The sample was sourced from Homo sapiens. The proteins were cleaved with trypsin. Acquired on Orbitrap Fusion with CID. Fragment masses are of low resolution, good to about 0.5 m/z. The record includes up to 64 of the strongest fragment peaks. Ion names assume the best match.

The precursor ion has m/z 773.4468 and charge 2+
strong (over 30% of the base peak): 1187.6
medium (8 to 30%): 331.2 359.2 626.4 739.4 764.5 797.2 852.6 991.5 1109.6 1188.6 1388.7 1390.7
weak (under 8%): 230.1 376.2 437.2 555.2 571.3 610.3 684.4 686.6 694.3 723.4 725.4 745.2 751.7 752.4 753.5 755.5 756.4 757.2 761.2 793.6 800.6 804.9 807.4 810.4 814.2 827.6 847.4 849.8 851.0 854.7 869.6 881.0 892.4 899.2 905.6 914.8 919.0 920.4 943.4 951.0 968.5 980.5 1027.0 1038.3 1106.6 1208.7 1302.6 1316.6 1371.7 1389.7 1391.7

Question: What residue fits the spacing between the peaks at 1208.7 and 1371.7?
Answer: Peak-to-peak difference 163.0; matches tyrosine (Y), residue mass 163.1.

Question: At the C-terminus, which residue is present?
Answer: Arginine, R.

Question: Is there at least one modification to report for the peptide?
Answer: Yes, record a TMT 6/10/11-plex tag on the N-terminus.

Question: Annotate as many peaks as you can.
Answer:
- y3 +VYR, 437.2
- y5 +QE, 694.3
- y6 +L, 807.4
- y7 +L, 920.4
- y8 +A, 991.5
- y10 +PV, 1187.6
- b1 +[+229.1629]-E, 359.2
- b3 +PV, 555.2
- b4 +A, 626.4
- b5 +L, 739.4
- b6 +L, 852.6
- b7 +Q, 980.5
- b8 +E, 1109.6
- b9 +V, 1208.7
- b10 +Y, 1371.7
- a1, 331.2
- p-H2O^2, 764.5
- y10 M+1, 1188.6

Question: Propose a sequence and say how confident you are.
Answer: [+229.1629]-EPVALLQEVYR (prob. 99%)

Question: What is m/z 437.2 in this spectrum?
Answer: Identity of m/z 437.2: y3 - the last 3 residues (VYR), charge 1+.

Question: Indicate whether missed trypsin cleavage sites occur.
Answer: Count: 0.

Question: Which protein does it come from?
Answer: Adhesion G protein-coupled receptor L4 (ADGRL4, Q9HBW9), residues 138 to 148.

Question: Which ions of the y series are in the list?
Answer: y3, y5, y6, y7, y8 and y10.